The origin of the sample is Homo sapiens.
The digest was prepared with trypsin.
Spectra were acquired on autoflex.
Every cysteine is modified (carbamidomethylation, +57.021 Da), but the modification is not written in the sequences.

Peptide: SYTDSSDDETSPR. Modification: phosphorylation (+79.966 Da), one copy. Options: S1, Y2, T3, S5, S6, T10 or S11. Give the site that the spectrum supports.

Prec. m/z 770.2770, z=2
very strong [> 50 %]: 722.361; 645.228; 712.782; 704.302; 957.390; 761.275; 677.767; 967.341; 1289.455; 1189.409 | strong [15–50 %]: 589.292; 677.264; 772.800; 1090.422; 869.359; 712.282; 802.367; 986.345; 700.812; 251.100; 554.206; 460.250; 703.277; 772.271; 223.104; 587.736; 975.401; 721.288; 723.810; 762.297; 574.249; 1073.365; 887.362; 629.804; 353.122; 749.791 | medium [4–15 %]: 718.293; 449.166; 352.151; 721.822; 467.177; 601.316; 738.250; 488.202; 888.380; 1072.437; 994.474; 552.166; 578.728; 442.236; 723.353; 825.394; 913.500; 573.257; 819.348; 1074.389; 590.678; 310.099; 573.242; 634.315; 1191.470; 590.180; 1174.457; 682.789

ion(s): b5 at 554.206 and y8 at 986.345 | fits: S6 | does not fit: S5. On the basis of b5 at 554.206, y8 at 986.345 and y9 at 1073.365, the site that fits is S6, not T3. S6 fits y11++ at 645.228, y8 at 986.345 and y11 at 1289.455; the alternative, Y2, fails to. The modification lies on S6, hence SYTDSS(+79.97)DDETSPR.

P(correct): 0.99
Peak identities: a2 = 223.10, b2 = 251.10, b3 = 352.15, y4-H2O = 442.24, b4-H2O = 449.17, y4 = 460.25, b4 = 467.18, y9-H3PO4++ = 488.20, b5 = 554.21, y5 = 589.29, y11++ = 645.23, y12-H3PO4++ = 677.77, precursor-H3PO4++ = 721.29, b7-H3PO4 = 738.25, precursor-H2O++ = 761.28, y7 = 819.35, y8-H3PO4 = 888.38, y9-H3PO4 = 975.40, y8 = 986.35, y9 = 1073.37, y10-H3PO4 = 1090.42, y11-H3PO4 = 1191.47, y11 = 1289.46